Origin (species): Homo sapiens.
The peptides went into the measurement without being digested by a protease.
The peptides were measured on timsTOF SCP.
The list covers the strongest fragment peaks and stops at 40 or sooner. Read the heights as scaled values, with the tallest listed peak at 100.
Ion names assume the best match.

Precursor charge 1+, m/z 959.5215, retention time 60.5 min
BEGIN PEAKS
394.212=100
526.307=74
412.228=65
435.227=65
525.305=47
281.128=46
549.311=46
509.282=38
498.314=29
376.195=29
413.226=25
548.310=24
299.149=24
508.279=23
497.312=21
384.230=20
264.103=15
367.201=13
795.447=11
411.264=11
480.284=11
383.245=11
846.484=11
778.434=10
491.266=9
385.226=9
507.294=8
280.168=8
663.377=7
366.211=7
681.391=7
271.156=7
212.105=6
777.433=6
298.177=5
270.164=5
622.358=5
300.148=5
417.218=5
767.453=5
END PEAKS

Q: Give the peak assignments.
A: 435.227 (y4), 548.310 (y5), 212.105 (b2), 412.228 (b4), 525.305 (b5), 622.358 (b6), 417.218 (y4-H2O), 394.212 (b4-H2O), 507.294 (b5-H2O), 508.279 (b5-NH3), 384.230 (a4), 497.312 (a5), 280.168 (int PSI-H2O), 298.177 (int PSI), 411.264 (int PSIL), 413.226 (b4 M+1)

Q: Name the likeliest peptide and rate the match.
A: NPSILPTAF
Reliability: very strong
Runners-up: nothing close

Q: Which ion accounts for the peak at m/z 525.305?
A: The peak at m/z 525.305 is b5: the first 5 residues (NPSIL), charge 1+.

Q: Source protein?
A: Bax inhibitor 1 (TMBIM6, P55061), residues 110 to 118.